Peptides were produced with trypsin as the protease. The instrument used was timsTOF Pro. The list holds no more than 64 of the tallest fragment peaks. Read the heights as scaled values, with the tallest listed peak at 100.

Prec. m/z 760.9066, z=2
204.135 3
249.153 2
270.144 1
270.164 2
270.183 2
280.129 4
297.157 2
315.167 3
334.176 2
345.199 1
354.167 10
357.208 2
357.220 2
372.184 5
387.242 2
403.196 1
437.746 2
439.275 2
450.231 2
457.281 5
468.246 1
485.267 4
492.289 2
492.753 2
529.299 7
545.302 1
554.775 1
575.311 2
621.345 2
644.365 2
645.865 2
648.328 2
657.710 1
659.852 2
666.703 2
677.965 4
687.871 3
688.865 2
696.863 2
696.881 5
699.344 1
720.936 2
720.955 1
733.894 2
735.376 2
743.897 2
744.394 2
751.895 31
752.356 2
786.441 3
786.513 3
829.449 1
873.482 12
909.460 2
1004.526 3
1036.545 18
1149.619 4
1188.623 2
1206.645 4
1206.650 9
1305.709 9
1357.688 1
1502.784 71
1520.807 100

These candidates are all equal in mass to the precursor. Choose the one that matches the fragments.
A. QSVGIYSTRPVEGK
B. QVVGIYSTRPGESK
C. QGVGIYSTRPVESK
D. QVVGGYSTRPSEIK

A: QSVGIYSTRPVEGK.

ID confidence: very strong
Fragment ions: 204.135 -> y2; 270.183 -> VGI internal; 297.157 -> b3-H2O; 315.167 -> b3; 334.176 -> GIY internal; 372.184 -> b4; 468.246 -> b5-NH3; 485.267 -> b5; 529.299 -> y5; 575.311 -> y10++; 644.365 -> y12-H2O++; 648.328 -> b6; 687.871 -> y13-H2O++; 696.881 -> y13++; 735.376 -> b7; 751.895 -> prec-H2O++; 786.441 -> y7; 873.482 -> y8; 1036.545 -> y9; 1149.619 -> y10; 1188.623 -> b11; 1206.645 -> y11; 1305.709 -> y12; 1357.688 -> b13-NH3; 1520.807 -> prec